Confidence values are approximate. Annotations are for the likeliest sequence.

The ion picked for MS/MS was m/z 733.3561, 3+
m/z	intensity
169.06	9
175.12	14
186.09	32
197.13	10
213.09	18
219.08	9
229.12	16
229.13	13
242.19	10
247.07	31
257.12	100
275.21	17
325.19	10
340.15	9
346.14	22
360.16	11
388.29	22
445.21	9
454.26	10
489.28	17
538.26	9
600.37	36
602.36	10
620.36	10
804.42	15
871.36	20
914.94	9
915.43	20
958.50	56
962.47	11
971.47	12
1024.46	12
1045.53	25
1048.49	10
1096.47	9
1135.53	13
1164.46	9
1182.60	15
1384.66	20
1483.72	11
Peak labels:
275.21 y2 +KK
388.29 y3 +L
600.37 y5 +PD
958.50 y8 +PC[Carbamidomethyl]T
1045.53 y9 +S
1182.60 y10 +H
1384.66 y12 +SD
1483.72 y13 +V
914.94 y16++ +DMV
971.47 y17++ +I
257.12 b3 +AGQ
962.47 y17-H2O++
1135.53 b11-H2O
229.13 a3
186.09 GQ internal
213.09 PD internal
219.08 DM-CO internal
229.12 ID internal
242.19 LK internal
247.07 DM internal
346.14 DMV internal
360.16 IDM internal
445.21 DMVV internal
454.26 PDLK internal
Assignment: AGQIDMVVSDHSPC[Carbamidomethyl]TPDLKK
Conf.: confident
Mods: carbamidomethylation on C14 | Molecular formula: C92H152N26O32S2 | Monoisotopic mass: 2197.0507 Da | Error: -1.9 ppm | Bonds covered: 10 of 19 | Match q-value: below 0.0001 | Protein: allantoinase (zgc:103559, A0A8P4GI96) | Protein positions: 305-324 | Neutral mass: 2197.046 Da | Residues the ladder does not order: A1-Q3, D5-V7, S9-D10, P13-T15, P16-D17

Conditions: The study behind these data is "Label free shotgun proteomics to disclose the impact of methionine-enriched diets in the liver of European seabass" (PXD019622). organism=Dicentrarchus labrax. Conditions of this sample: material: liver; time: 85 days of feeding. enzyme=trypsin. Which instrument? Q Exactive.